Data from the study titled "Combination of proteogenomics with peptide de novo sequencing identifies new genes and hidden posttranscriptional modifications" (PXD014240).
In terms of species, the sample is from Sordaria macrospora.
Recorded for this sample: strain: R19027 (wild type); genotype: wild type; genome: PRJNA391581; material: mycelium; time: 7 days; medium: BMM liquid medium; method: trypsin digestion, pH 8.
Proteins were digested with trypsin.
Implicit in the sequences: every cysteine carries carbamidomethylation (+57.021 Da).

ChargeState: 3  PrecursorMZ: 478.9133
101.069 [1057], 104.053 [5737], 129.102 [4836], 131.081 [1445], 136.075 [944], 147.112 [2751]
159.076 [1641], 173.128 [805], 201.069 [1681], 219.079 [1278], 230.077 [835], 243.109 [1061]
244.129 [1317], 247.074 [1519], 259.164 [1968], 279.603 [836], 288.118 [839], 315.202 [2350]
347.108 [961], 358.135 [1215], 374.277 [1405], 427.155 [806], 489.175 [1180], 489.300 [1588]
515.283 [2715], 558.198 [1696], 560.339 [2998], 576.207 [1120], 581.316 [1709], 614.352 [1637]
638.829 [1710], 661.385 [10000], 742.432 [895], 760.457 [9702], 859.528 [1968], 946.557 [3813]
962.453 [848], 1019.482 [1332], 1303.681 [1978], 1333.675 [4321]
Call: MDGGQSVVTADKVK
Conf.: firm, 99%
Elemental formula: C59H103N17O22S; Theoretical neutral mass: 1433.7184 Da; Precursor mass error: -0.2 ppm; Matched intensity: 66%; Bond coverage: 10 of 13; Species: Sordaria macrospora
Assigned peaks: M immonium at 104.053 | y1-H2O at 129.102 | y1 at 147.112 | a2 at 219.079 | internal DGG at 230.077 | internal GGQ at 243.109 | internal DK at 244.129 | b2 at 247.074 | internal TAD at 288.118 | internal DGGQ at 358.135 | y3 at 374.277 | b5 at 489.175 | y4 at 489.300 | b6-H2O at 558.198 | y5 at 560.339 | b6 at 576.207 | y6 at 661.385 | y7 at 760.457 | y8 at 859.528 | y9 at 946.557 | y13 at 1303.681